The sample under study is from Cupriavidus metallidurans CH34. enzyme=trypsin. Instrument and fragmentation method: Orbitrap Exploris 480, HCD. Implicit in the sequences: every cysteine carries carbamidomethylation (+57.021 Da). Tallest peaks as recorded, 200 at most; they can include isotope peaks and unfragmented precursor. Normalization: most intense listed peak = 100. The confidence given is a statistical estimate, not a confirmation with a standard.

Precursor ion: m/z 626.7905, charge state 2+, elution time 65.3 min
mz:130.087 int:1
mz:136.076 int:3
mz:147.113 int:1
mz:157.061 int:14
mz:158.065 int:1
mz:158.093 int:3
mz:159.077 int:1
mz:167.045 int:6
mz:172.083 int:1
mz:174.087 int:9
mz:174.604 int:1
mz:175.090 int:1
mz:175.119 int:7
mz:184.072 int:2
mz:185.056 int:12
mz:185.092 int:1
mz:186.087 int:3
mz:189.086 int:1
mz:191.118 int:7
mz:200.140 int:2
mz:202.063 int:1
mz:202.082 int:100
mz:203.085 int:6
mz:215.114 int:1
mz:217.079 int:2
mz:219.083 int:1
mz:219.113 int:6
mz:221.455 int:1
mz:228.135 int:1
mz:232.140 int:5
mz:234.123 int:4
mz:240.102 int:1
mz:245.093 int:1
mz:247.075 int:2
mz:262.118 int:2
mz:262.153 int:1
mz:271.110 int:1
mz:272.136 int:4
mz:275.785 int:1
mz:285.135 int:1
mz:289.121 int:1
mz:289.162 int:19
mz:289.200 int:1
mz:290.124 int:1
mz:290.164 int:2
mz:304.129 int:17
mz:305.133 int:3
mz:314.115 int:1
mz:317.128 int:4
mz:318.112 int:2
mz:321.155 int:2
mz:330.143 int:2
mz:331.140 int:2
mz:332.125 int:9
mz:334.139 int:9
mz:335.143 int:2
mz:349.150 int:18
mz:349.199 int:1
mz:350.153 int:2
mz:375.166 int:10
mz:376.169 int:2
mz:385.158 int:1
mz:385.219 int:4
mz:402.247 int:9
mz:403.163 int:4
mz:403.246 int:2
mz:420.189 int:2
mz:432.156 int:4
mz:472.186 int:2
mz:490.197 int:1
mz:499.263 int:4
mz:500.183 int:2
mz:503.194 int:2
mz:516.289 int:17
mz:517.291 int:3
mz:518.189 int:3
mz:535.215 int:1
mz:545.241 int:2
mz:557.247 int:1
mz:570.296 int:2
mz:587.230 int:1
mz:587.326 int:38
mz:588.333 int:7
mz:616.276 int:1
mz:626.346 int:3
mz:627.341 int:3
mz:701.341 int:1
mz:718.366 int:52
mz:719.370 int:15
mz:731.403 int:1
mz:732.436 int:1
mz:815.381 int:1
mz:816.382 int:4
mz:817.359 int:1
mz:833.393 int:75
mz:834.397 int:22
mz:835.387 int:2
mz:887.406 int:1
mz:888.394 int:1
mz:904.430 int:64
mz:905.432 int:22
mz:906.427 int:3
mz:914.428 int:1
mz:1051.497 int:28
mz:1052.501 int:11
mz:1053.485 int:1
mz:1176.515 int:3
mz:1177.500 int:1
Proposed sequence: SNFADMANIGGR
Reliability: 99%
Modifications: none | Formula: C51H81N17O18S | Monoisotopic mass: 1251.5666 Da | Error: -0.1 ppm | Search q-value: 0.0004
Fragment matches:
mz,ion
175.12,y1
232.14,y2
289.16,y3
402.25,y4
516.29,y5
587.33,y6
718.37,y7
833.39,y8
904.43,y9
1051.50,y10
202.08,b2
349.15,b3
420.19,b4
535.22,b5
158.09,y1-NH3
215.11,y2-NH3
272.14,y3-NH3
385.22,y4-NH3
499.26,y5-NH3
570.30,y6-NH3
701.34,y7-NH3
815.38,y8-H2O
887.41,y9-NH3
184.07,b2-H2O
185.06,b2-NH3
331.14,b3-H2O
332.13,b3-NH3
403.16,b4-NH3
518.19,b5-NH3
174.09,a2
321.16,a3
175.09,int MA-CO
186.09,int AN
191.12,int FA-CO
200.14,int NI-CO
203.09,int MA
219.11,int FA
228.14,int NI
234.12,int NF-CO
247.08,int DM
262.12,int NF
317.13,int MAN
318.11,int ADM
334.14,int FAD
432.16,int DMAN
290.16,y3 M+1
335.14,int FAD M+1
350.15,b3 M+1
517.29,y5 M+1
588.33,y6 M+1
719.37,y7 M+1
834.40,y8 M+1
905.43,y9 M+1
1052.50,y10 M+1